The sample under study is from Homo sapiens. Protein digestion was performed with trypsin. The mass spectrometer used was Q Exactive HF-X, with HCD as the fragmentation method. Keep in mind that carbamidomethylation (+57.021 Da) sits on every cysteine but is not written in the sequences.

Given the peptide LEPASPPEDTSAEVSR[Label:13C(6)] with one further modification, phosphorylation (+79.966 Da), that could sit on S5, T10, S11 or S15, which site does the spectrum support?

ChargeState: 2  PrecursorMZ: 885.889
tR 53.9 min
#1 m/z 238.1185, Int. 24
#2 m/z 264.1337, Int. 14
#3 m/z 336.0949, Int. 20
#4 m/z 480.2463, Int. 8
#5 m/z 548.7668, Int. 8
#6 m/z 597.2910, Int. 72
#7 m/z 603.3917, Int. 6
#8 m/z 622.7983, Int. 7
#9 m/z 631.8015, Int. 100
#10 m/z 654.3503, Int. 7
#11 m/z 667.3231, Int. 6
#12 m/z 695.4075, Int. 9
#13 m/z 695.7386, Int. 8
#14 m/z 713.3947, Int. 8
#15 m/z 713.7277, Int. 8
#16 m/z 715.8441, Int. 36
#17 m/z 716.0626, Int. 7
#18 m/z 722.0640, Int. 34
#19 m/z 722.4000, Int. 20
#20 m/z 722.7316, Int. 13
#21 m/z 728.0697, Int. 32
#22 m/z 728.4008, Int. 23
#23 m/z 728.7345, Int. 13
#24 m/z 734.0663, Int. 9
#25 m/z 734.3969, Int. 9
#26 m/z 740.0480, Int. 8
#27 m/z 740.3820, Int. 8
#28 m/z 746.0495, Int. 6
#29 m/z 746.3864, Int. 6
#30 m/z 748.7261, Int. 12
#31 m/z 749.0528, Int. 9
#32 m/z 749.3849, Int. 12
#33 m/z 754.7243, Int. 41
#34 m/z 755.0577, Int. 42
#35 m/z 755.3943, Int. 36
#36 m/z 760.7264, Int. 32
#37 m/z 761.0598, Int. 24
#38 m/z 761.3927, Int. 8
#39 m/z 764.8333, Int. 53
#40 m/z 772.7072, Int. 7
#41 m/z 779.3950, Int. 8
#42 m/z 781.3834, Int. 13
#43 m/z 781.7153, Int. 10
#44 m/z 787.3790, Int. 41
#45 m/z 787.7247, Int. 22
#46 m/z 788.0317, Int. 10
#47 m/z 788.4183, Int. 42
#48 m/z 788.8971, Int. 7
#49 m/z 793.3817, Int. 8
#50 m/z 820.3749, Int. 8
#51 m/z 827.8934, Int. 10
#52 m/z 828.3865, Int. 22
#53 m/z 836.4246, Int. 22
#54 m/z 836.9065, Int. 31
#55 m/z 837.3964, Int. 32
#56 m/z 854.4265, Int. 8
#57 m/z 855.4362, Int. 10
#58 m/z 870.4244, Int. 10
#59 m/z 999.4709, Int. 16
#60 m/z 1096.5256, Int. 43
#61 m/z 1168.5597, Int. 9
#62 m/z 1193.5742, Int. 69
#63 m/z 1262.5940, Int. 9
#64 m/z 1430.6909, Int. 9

The ion evidence from y(11)++ at 597.2910, y(10) at 1096.5256 and y(11) at 1193.5742 matches a modified S5 and not a modification on T10. S5, not S11, is consistent with y(11)++ at 597.2910, y(10) at 1096.5256 and y(11) at 1193.5742. y(11)++ at 597.2910, y(10) at 1096.5256 and y(11) at 1193.5742 can be matched with the modification on S5, but not with it on S15. Modified at S5: LEPAS[Phospho]PPEDTSAEVSR[Label:13C(6)].

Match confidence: 0.90
Fragment annotation: 336.09: int(PAS[Phospho]), 480.25: b(5)-H3PO4, 548.77: y(10)++, 597.29: y(11)++, 631.80: y(12)-H3PO4++, 654.35: y(6), 667.32: y(13)-H3PO4++, 715.84: y(14)-H3PO4++, 755.39: y(7), 764.83: y(14)++, 836.91: precursor-H3PO4++, 870.42: y(8), 999.47: y(9), 1096.53: y(10), 1193.57: y(11), 1262.59: y(12)-H3PO4, 1430.69: y(14)-H3PO4